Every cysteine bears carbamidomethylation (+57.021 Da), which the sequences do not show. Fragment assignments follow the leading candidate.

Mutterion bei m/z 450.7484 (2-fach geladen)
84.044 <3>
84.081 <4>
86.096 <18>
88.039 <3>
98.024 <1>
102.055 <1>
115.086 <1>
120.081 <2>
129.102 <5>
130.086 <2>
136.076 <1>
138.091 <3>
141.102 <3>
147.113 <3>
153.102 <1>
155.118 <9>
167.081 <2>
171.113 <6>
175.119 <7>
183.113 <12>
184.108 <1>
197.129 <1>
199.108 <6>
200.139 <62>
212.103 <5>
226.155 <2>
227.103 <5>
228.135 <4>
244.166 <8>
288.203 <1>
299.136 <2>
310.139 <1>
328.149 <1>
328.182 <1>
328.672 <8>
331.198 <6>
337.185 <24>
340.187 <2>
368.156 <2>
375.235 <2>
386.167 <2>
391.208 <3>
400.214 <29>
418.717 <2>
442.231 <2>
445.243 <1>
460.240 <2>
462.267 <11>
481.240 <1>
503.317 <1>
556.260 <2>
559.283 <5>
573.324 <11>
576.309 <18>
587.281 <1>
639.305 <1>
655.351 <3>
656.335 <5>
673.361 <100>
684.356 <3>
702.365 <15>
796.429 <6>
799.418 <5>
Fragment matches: 175.119 y1, 288.203 y2, 375.235 y3, 462.267 y4, 576.309 y5, 673.361 y6, 337.185 y6++, 228.135 b2, 445.243 y4-NH3, 559.283 y5-NH3, 655.351 y6-H2O, 656.335 y6-NH3, 328.182 y6-H2O++, 328.672 y6-NH3++, 200.139 a2, 442.231 prec-NH3++, 184.108 internal PN-CO, 212.103 internal PN, 299.136 internal PNS, 386.167 internal PNSS, 86.096 imm L/I
Candidates, best first:
1. NLPNSSIR	0.99
Elemental formula: C37H65N13O13
Calculated mass: 899.4825 Da
Mass error: -0.3 ppm
Matched intensity: 61%
Cleavages seen: 6 of 7
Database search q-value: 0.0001
Protein's organism: Pisum sativum
Measured neutral mass: 899.482 Da
Order not fixed by the main ion series: N1-L2
Looks chimeric with: TPELESPK (2+), giving 147.113 y1, 199.108 b2, 244.166 y2, 328.149 b3, 331.198 y3, 460.240 y4, 573.324 y5, 702.365 y6, 799.418 y7

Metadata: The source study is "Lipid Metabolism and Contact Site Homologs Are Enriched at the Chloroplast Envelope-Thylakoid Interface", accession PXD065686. The sample was taken from Lathyrus oleraceus. Pea chloroplasts were lysed, and membranes were separated on discontinuous then continuous sucrose gradients. Fractions were TCA-precipitated, gel-loaded and digested in-gel with trypsin. Peptides were run by nano-LC-MS/MS on a CSH C18 column with an Orbitrap Eclipse and searched with Mascot. Recorded for this sample: material: chloroplast membrane fraction; extract: sucrose gradient membrane fraction, in-gel tryptic digest. Protease: trypsin. Instrument of acquisition: Orbitrap Eclipse.